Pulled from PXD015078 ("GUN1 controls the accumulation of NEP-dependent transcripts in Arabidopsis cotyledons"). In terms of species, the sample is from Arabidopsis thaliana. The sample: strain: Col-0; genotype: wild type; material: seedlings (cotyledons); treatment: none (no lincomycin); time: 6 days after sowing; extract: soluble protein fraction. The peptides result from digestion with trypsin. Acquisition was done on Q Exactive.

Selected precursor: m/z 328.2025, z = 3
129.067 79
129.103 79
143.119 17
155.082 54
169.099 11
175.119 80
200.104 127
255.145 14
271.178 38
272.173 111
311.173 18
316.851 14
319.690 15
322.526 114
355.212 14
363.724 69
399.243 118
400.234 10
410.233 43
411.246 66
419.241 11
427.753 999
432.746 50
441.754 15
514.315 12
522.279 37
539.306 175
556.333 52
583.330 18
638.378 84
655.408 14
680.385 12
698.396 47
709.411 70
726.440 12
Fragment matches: {"y1": 175.12, "y2": 272.17, "y4": 556.33, "y5": 655.41, "y6": 726.44, "y6^2": 363.72, "y7^2": 399.24, "y8^2": 427.75, "y2-NH3": 255.15, "y3-NH3": 411.25, "y4-NH3": 539.31, "y5-NH3": 638.38, "y5-NH3^2": 319.69, "y6-NH3": 709.41, "y6-NH3^2": 355.21, "y8-NH3^2": 419.24, "b2-NH3": 169.10, "b4-NH3": 311.17, "parent-NH3^3": 322.53, "int. GA": 129.07, "int. GAA": 200.10}
Peptide matches:
1. KGAAVQRPR (99%)
Modifications: none
Monoisotopic mass: 981.5832 Da
Intensity explained: 83%
Cleavages seen: 7 of 8
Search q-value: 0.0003
Residues whose order the peaks leave open: Q6-R7